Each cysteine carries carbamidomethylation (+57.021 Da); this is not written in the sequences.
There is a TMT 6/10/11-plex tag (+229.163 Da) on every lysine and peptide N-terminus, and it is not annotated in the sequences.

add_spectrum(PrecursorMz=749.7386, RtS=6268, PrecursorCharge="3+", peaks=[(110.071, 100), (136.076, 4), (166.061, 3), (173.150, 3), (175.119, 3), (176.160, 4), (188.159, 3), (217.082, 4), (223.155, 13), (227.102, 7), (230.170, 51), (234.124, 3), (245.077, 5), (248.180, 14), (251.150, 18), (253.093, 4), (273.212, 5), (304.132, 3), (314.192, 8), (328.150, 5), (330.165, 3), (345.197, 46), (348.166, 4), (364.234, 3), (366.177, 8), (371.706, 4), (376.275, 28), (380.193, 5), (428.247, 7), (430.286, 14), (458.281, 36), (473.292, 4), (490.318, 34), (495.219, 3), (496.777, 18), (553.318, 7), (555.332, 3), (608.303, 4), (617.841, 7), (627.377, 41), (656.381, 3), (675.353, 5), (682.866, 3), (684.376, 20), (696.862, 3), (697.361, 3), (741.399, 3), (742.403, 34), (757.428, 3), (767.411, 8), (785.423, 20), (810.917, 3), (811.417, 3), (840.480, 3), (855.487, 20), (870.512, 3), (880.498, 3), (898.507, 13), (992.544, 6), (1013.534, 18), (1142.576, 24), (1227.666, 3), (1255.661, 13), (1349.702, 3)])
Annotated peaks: 376.275 is y(1); 490.318 is y(2); 627.377 is y(3); 314.192 is y(3) 2+; 742.403 is y(4); 371.706 is y(4) 2+; 855.487 is y(5); 428.247 is y(5) 2+; 992.544 is y(6); 496.777 is y(6) 2+; 553.318 is y(7) 2+; 617.841 is y(8) 2+; 1349.702 is y(9); 675.353 is y(9) 2+; 345.197 is b(1); 458.281 is b(2); 555.332 is b(3); 684.376 is b(4); 785.423 is b(5); 898.507 is b(6); 1013.534 is b(7); 1142.576 is b(8); 1255.661 is b(9); 696.862 is b(10) 2+; 810.917 is b(12) 2+; 473.292 is y(2)-NH3; 767.411 is b(5)-H2O; 880.498 is b(6)-H2O; 430.286 is a(2); 656.381 is a(4); 757.428 is a(5); 870.512 is a(6); 1227.666 is a(9); 217.082 is int DE-CO; 223.155 is int LH-CO; 227.102 is int PE; 245.077 is int DE; 251.150 is int LH; 253.093 is int DH; 328.150 is int PET; 330.165 is int TLD; 364.234 is int LHL; 366.177 is int HLD; 380.193 is int ELH; 495.219 is int DELH; 110.071 is imm. H; 230.170 is cleaved tag; 697.361 is b(10) 2+ 13C; 811.417 is b(12) 2+ 13C
Putative IDs:
- DLPETLDELHLDHNK (almost certain, 99%)
Modified residues: only the fixed ones | Theoretical neutral mass: 2246.1949 Da | Mass error: -0.4 ppm | Bonds covered: 14 of 14 | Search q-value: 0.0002 | From protein: Biglycan (Bgn, Q3TAF9) | Protein positions: 227-241 | Order taken from the database: none

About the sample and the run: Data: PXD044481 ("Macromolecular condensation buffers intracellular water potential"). The sample derives from Mus musculus. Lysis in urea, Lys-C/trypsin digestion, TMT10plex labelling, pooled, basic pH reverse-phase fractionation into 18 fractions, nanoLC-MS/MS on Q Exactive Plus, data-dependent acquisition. The sample: material: primary lung fibroblasts; tmt channels: control, hypoosmotic, hyperosmotic, low temperature, high temperature (duplicates) mixed in one run. Proteolysis: trypsin. Fragment ions were generated by HCD.